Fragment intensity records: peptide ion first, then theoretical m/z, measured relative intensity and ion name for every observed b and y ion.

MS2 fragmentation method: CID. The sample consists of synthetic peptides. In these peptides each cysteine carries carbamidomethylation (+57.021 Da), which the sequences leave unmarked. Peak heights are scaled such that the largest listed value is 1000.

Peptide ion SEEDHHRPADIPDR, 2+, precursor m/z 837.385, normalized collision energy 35
387.199 ... 50 [y(3)], 500.283 ... 1000 [y(4)], 538.783 ... 20 [y(9)^2], 598.210 ... 90 [b(5)],
607.313 ... 880 [y(10)^2], 615.310 ... 20 [y(5)], 664.826 ... 90 [y(11)^2], 729.348 ... 130 [y(12)^2],
735.269 ... 20 [b(6)], 750.329 ... 20 [b(13)^2], 783.400 ... 120 [y(7)], 891.370 ... 70 [b(7)],
1059.460 ... 20 [b(9)], 1076.560 ... 20 [y(9)], 1174.487 ... 890 [b(10)], 1287.571 ... 50 [b(11)],
1499.651 ... 180 [b(13)]

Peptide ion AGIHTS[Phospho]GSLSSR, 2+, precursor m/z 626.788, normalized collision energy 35
242.150 ... 30 [b(3)], 262.151 ... 100 [y(2)], 303.664 ... 20 [y(6)^2], 324.131 ... 20 [b(6)^2],
349.183 ... 210 [y(3)], 352.642 ... 50 [b(7)^2], 379.209 ... 500 [b(4)], 387.163 ... 20 [y(7)^2],
396.158 ... 20 [b(8)^2], 437.687 ... 20 [y(8)^2], 452.700 ... 80 [b(9)^2], 462.267 ... 270 [y(4)],
480.257 ... 280 [b(5)], 496.216 ... 40 [b(10)^2], 506.216 ... 1000 [y(9)^2], 539.732 ... 50 [b(11)^2],
549.299 ... 320 [y(5)], 562.758 ... 190 [y(10)^2], 591.269 ... 200 [y(11)^2], 606.321 ... 650 [y(6)],
647.255 ... 70 [b(6)], 704.276 ... 90 [b(7)], 773.319 ... 260 [y(7)], 791.308 ... 100 [b(8)],
874.367 ... 200 [y(8)], 904.392 ... 60 [b(9)], 991.424 ... 50 [b(10)], 1011.426 ... 60 [y(9)],
1078.456 ... 40 [b(11)], 1124.510 ... 50 [y(10)]

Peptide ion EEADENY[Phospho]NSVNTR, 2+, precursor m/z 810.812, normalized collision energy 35
259.092 ... 20 [b(2)], 276.167 ... 160 [y(2)], 330.130 ... 30 [b(3)], 390.210 ... 1000 [y(3)],
445.157 ... 40 [b(4)], 489.278 ... 300 [y(4)], 524.216 ... 30 [y(8)^2], 574.199 ... 60 [b(5)],
576.310 ... 560 [y(5)], 588.738 ... 80 [y(9)^2], 646.251 ... 270 [y(10)^2], 681.770 ... 520 [y(11)^2],
688.242 ... 60 [b(6)], 690.353 ... 840 [y(6)], 746.291 ... 250 [y(12)^2], 931.272 ... 130 [b(7)],
933.383 ... 500 [y(7)], 1045.315 ... 100 [b(8)], 1047.426 ... 660 [y(8)], 1132.347 ... 40 [b(9)],
1176.468 ... 110 [y(9)], 1231.415 ... 130 [b(10)], 1291.495 ... 250 [y(10)], 1345.458 ... 70 [b(11)],
1362.532 ... 90 [y(11)], 1446.506 ... 40 [b(12)]

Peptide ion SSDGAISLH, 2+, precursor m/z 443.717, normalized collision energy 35
156.077 ... 70 [y(1)], 175.071 ... 290 [b(2)], 269.161 ... 80 [y(2)], 270.661 ... 20 [y(5)^2],
290.098 ... 150 [b(3)], 347.120 ... 80 [b(4)], 356.193 ... 830 [y(3)], 400.201 ... 380 [y(8)^2],
418.157 ... 400 [b(5)], 469.277 ... 980 [y(4)], 531.241 ... 320 [b(6)], 540.314 ... 190 [y(5)],
597.336 ... 510 [y(6)], 618.273 ... 30 [b(7)], 712.362 ... 1000 [y(7)], 731.357 ... 20 [b(8)],
799.394 ... 30 [y(8)]

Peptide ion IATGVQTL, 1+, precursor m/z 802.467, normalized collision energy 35
286.176 ... 20 [b(3)], 343.198 ... 280 [b(4)], 361.208 ... 310 [y(3)], 442.266 ... 360 [b(5)],
460.277 ... 30 [y(4)], 517.298 ... 50 [y(5)], 570.325 ... 690 [b(6)], 618.346 ... 1000 [y(6)],
671.372 ... 630 [b(7)], 689.383 ... 60 [y(7)]

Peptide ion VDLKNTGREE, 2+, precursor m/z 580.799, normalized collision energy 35
328.187 ... 20 [b(3)], 417.209 ... 120 [y(7)^2], 433.204 ... 20 [y(3)], 442.751 ... 20 [b(8)^2],
456.282 ... 40 [b(4)], 473.751 ... 1000 [y(8)^2], 490.226 ... 80 [y(4)], 507.272 ... 160 [b(9)^2],
531.265 ... 110 [y(9)^2], 570.325 ... 40 [b(5)], 591.273 ... 110 [y(5)], 671.372 ... 20 [b(6)],
705.316 ... 430 [y(6)], 833.411 ... 50 [y(7)], 884.495 ... 40 [b(8)], 946.495 ... 20 [y(8)],
1013.537 ... 10 [b(9)]